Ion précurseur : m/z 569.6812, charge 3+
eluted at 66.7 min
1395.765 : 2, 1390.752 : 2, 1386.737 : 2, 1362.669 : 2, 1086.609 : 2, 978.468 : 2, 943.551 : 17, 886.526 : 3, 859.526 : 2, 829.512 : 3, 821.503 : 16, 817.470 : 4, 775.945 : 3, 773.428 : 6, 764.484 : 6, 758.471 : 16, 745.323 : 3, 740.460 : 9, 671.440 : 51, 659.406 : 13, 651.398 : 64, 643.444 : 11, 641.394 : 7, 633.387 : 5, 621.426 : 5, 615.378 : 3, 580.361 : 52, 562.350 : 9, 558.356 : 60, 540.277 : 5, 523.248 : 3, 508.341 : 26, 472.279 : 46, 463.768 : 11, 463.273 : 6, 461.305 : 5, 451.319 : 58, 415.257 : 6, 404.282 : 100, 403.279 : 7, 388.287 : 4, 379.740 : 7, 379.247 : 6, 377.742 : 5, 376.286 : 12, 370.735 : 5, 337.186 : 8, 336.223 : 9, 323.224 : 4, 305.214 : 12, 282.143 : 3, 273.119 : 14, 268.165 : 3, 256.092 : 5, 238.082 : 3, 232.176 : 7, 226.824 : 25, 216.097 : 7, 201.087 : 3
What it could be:
- (+304.21)-VPGISQGLAEK(+304.21) (confidence 0.99)
Formula: C64[13C]14H133N15[15N]4O22; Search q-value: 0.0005; Precursor neutral mass: 1706.022 Da
Interpreted peaks: {"201.087": "int(AE)", "216.097": "int(SQ)", "268.165": "int(PGI)", "273.119": "int(SQG)", "305.214": "whole tag", "376.286": "a1+", "404.282": "b1+", "451.319": "y1+", "540.277": "int(PGISQG)", "558.356": "b3+", "562.350": "y2-H2O+", "580.361": "y2+", "633.387": "y3-H2O+", "643.444": "a4+", "651.398": "y3+", "671.440": "b4+", "740.460": "b5-H2O+", "758.471": "b5+", "764.484": "y4+", "821.503": "y5+", "886.526": "b6+", "943.551": "b7+"}

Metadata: The digesting enzyme was trypsin. Acquisition was done on Orbitrap Fusion Lumos.